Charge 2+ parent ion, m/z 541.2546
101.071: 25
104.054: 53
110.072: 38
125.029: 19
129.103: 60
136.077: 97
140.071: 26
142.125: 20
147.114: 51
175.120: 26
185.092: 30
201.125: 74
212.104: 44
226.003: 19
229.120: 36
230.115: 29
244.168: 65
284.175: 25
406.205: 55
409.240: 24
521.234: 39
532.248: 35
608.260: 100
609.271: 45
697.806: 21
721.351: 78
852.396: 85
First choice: QTMLSDSSGR, confident
PTMs: none; Formula: C41H72N14O18S; Calculated mass: 1080.4870 Da; Share of listed intensity explained: 53%; Protein: Ubiquinone biosynthesis protein COQ4, mitochondrial (COQ4, O13525); Location: 134-143
Ion assignments:
101.071: 25 a1
104.054: 53 immonium M
110.072: 38 ?
125.029: 19 ?
129.103: 60 ?
136.077: 97 ?
140.071: 26 ?
142.125: 20 ?
147.114: 51 ?
175.120: 26 y1
185.092: 30 ?
201.125: 74 internal-LS
212.104: 44 b2-H2O
226.003: 19 ?
229.120: 36 ?
230.115: 29 b2
244.168: 65 ?
284.175: 25 ?
406.205: 55 y4
409.240: 24 ?
521.234: 39 y5
532.248: 35 parent-H2O^2
608.260: 100 y6
609.271: 45 ?
697.806: 21 ?
721.351: 78 y7
852.396: 85 y8

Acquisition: The sample was sourced from Saccharomyces cerevisiae. Percoll-gradient purified mitochondria from YPGlyA-grown cells, guanidine lysis, acetone precipitation, tryptic digestion; Evosep One with Orbitrap Exploris 480, DDA positive mode; searches include phosphoadenosine (HKSTY) and phosphorylation variable modifications. Conditions of this sample: material: mitochondria; genotype: fmp40 deletion; method: Orbitrap Exploris 480, DDA positive mode. Digestion protease: trypsin. Precursor fragmentation: HCD.